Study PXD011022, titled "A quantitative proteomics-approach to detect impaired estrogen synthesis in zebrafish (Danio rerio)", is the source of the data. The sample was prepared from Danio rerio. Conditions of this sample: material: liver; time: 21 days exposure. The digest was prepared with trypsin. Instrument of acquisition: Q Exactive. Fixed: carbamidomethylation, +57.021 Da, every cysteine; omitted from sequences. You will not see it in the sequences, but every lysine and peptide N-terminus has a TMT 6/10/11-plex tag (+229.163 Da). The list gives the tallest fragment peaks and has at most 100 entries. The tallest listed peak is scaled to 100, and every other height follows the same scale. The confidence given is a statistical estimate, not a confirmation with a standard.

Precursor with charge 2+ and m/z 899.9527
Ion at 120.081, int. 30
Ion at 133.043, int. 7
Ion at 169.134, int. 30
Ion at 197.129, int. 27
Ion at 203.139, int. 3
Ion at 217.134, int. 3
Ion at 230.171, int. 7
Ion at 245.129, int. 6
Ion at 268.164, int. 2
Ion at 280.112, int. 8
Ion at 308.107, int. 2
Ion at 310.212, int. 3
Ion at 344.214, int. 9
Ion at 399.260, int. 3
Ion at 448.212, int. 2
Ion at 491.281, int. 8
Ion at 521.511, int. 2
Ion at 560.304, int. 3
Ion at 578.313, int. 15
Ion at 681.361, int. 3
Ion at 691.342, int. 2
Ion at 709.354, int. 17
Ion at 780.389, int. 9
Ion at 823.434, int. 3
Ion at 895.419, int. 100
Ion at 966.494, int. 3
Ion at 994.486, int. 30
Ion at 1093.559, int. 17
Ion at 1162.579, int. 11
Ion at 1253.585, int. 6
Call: NFSMADVVCFPVIA
Chance of being right: 99%
Alternative assignments: -
Modifications: only the fixed ones
Precursor mass error: -4.9 ppm
Intensity explained: 95%
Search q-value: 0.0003
Observed mass: 1797.891 Da
Stretches of unproven order: P11-V12, I13-A14
Marked peaks:
| m/z | ion |
|---|---|
| 203.139 | y2 |
| 399.260 | y4 |
| 344.214 | b1 |
| 491.281 | b2 |
| 578.313 | b3 |
| 709.354 | b4 |
| 780.389 | b5 |
| 895.419 | b6 |
| 994.486 | b7 |
| 1093.559 | b8 |
| 1253.585 | b9 |
| 560.304 | b3-H2O |
| 691.342 | b4-H2O |
| 681.361 | a4 |
| 966.494 | a7 |
| 169.134 | int(PV-CO) |
| 197.129 | int(PV) |
| 217.134 | int(FP-CO) |
| 245.129 | int(FP) |
| 280.112 | int(CF-CO) |
| 308.107 | int(CF) |
| 310.212 | int(PVI) |
| 120.081 | immonium F |
| 133.043 | immonium C(cam) |
| 230.171 | cleaved tag |